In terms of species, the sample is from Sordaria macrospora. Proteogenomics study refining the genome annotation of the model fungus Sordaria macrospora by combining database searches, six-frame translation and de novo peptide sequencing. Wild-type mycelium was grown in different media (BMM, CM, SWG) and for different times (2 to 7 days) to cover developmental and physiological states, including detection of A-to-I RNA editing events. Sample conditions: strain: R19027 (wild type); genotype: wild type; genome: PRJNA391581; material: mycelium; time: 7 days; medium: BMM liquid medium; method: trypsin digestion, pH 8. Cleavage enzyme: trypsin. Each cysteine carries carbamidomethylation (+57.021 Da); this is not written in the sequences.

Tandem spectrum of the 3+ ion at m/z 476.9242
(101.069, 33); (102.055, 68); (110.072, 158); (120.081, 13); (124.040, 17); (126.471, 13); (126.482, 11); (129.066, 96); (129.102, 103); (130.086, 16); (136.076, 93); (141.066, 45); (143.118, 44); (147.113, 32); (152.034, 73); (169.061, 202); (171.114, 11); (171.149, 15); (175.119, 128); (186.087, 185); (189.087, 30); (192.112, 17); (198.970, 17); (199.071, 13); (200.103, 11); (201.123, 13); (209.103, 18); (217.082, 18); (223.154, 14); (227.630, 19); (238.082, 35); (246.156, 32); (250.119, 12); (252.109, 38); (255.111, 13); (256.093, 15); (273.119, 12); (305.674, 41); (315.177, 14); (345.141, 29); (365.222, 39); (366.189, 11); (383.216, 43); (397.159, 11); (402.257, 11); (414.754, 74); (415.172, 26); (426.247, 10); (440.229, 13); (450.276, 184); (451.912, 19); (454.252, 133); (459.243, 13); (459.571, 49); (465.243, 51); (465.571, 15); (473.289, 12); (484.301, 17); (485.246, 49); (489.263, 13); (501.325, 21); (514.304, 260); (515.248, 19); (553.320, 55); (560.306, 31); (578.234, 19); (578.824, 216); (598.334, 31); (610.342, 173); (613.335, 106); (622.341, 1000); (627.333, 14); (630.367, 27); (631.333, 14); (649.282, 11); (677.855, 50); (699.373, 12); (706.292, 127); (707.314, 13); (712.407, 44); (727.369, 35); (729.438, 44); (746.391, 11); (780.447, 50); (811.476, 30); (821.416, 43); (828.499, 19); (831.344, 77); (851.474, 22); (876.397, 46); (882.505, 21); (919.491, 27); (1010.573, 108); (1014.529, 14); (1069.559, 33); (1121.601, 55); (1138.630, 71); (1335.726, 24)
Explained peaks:
ion	m/z
imm(Q)	101.069
imm(E)	102.055
internal-AV-CO	143.118
b2-NH3	169.061
internal-AV	171.114
y1	175.119
b2	186.087
internal-SE-CO	189.087
internal-SE-H2O	199.071
internal-QA	200.103
internal-SE	217.082
b3-H2O	255.111
b3-NH3	256.093
b3	273.119
internal-QSE	345.141
y6²⁺	365.222
y3	402.257
y7²⁺	414.754
y8²⁺	450.276
y4-NH3	484.301
y4	501.325
y9²⁺	514.304
y10²⁺	578.824
y5-NH3	613.335
y11²⁺	622.341
y5	630.367
y12-NH3²⁺	677.855
y6-NH3	712.407
y6	729.438
y7-NH3	811.476
y7	828.499
y9-NH3	1010.573
y10-H2O	1138.630
Rank 1: GQSEQAVVEVARR
Posterior probability: 99%
Mods: none | Chemical formula: C58H101N21O21 | Calculated monoisotopic mass: 1427.7481 Da | Matched intensity: 57% | Backbone bonds with an ion: 10 of 12 | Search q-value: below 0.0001 | From protein: Uncharacterized protein (SMACR_05434, A0A8S8ZN17) | Residues: 80-92 | Stretches of unproven order: G1-Q2, A11-R12
Probable co-eluting peptide: HNYYAGLGVAHAR [z=3] - y2 246.156, b2 252.109, y3 383.216, b3 415.172, y4 454.252, y5 553.320, b4 578.234, y6 610.342, b6 706.292, y8 780.447, b8 876.397